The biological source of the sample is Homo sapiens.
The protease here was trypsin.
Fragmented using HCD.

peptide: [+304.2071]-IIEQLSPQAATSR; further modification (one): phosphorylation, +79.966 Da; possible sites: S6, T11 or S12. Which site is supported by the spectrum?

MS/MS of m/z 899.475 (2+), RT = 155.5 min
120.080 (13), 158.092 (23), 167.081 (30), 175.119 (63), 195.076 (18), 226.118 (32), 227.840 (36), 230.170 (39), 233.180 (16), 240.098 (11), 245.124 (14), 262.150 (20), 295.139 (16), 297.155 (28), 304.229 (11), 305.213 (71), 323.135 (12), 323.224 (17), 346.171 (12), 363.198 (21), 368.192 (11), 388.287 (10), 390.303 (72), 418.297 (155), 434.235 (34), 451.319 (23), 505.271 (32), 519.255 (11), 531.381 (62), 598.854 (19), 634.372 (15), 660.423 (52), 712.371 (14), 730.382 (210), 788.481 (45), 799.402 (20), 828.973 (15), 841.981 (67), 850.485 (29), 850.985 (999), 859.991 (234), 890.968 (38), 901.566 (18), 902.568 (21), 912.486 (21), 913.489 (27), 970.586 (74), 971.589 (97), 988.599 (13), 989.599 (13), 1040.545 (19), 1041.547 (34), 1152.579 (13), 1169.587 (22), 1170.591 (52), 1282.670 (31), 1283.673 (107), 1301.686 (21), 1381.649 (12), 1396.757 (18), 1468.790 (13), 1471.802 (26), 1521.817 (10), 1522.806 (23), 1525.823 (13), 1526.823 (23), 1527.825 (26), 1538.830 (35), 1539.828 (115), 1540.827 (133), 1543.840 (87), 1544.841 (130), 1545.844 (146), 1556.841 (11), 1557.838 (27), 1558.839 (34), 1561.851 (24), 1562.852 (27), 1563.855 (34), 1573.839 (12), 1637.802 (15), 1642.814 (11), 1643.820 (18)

Placement on S6 fits y4 at 434.235, y5 at 505.271 and y7 at 730.382; placement on T11 does not. S6, not S12, is consistent with y4 at 434.235, y5 at 505.271 and y7 at 730.382. S6 carries the modification: [+304.2071]-IIEQLS[+79.9663]PQAATSR.

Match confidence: 99%
Fragment assignments:
158.092 y1-NH3
175.119 y1
245.124 y2-NH3
262.150 y2
297.155 int PQA
305.213 tag ion
346.171 y3-NH3
363.198 y3
368.192 int PQAA
390.303 a1
418.297 b1
434.235 y4
505.271 y5
531.381 b2
660.423 b3
712.371 y7-H2O
730.382 y7
788.481 b4
799.402 y8-H3PO4
850.485 precursor-H3PO4^2
901.566 b5
912.486 y9-H3PO4
970.586 b6-H3PO4
1040.545 y10-H3PO4
1169.587 y11-H3PO4
1282.670 y12-H3PO4